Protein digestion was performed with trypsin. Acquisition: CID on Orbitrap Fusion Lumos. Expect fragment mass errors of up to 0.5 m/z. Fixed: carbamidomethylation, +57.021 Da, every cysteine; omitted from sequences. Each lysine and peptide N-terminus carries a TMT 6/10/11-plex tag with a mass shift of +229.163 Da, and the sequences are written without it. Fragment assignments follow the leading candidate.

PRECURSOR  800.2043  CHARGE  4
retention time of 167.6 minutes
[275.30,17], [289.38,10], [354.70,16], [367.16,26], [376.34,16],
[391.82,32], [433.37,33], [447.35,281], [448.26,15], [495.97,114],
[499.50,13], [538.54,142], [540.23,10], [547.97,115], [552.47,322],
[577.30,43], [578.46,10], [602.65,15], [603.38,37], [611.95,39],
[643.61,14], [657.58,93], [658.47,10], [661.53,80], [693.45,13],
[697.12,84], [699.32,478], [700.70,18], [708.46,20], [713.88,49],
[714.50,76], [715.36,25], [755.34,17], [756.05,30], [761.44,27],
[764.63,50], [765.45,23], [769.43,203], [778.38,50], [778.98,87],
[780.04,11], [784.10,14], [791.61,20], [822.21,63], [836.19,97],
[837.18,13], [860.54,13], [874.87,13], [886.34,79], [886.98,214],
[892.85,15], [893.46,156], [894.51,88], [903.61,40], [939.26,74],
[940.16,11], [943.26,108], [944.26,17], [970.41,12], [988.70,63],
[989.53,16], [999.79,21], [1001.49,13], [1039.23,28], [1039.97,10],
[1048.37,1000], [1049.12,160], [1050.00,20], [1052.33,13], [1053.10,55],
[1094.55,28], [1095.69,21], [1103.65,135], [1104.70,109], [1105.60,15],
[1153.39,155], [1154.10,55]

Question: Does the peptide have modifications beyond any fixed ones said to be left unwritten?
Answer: No, none.

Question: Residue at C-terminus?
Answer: Lysine [K].

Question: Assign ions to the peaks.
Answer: b1 367.16, b6++ 447.35, b7++ 495.97, y9++ 547.97, b8++ 552.47, b3 577.30, b3 isotope 578.46, y4 603.38, y10++ 611.95, b10++ 657.58, y11++ 661.53, y12++ 697.12, y18+++ 699.32, b11++ 713.88, y6 761.44, b12++ 764.63, y20+++ or y13-H2O++ 769.43, y13++ 778.38, b13++ 822.21, y14++ 836.19, y15++ 886.98, b6 893.46, b6 isotope 894.51, b14++ 903.61, b15++ 939.26, y16++ 943.26, b16++ 988.70, y17++ 999.79, y18-H2O++ 1039.23, y18++ 1048.37, y9 1094.55, y9 isotope 1095.69, b8 1103.65, y20++ 1153.39

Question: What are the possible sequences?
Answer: HPLMGQPLPLITDYAVQPHVGTGAVK
Chance of being right: 99%